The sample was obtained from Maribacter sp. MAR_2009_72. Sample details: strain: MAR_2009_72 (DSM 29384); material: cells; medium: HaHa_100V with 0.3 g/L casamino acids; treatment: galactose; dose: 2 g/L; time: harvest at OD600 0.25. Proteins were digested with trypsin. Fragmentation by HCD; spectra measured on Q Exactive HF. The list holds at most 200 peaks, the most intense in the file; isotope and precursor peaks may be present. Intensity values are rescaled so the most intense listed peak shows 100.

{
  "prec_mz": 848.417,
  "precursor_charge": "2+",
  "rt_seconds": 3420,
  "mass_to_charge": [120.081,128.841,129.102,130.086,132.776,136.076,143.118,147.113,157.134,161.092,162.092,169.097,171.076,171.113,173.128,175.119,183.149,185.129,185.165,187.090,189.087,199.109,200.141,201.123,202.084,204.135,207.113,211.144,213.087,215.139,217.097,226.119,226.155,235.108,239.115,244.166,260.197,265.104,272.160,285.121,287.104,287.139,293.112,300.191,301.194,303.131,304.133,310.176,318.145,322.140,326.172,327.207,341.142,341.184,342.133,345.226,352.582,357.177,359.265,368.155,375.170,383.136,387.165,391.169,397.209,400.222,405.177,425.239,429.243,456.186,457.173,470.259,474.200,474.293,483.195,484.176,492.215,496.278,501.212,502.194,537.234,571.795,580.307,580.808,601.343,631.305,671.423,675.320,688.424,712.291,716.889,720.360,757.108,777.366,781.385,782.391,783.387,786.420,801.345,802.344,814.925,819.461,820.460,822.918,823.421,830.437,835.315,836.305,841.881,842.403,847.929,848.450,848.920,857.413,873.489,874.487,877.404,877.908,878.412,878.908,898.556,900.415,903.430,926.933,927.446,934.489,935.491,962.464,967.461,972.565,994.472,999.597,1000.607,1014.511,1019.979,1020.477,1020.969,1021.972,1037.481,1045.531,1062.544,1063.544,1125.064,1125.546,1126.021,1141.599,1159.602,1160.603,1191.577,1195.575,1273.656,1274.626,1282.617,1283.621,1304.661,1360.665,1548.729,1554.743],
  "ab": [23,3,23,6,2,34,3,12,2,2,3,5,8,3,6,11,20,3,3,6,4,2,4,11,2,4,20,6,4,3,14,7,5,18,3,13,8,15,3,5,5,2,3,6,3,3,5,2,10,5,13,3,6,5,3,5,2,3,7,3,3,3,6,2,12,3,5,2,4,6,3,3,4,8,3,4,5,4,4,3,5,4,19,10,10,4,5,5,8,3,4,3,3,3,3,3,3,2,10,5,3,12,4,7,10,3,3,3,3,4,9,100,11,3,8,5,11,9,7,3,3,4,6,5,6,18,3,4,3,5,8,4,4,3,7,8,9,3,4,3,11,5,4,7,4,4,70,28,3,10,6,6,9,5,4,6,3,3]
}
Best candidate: FSTSNPQDMTLDVIK (high)
Matched intensity: 33% | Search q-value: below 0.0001 | Neutral mass: 1694.819 Da | Order taken from the database: T10-L11
Annotation: 120.081: immonium F, 129.102: y1-H2O, 130.086: y1-NH3, 147.113: y1, 207.113: a2, 217.097: b2-H2O, 235.108: b2, 260.197: y2, 285.121: TSN-H2O internal, 303.131: TSN internal, 318.145: b3-H2O, 359.265: y3, 405.177: b4-H2O, 474.293: y4, 537.234: b5, 571.795: y10-NH3^2, 580.307: y10^2, 580.808: y10^2 13C, 688.424: y6, 819.461: y7, 820.460: y7 13C, 934.489: y8, 935.491: y8 13C, 1045.531: y9-NH3, 1062.544: y9, 1063.544: y9 13C, 1141.599: y10-H2O, 1159.602: y10, 1160.603: y10 13C, 1273.656: y11, 1360.665: y12, 1548.729: y14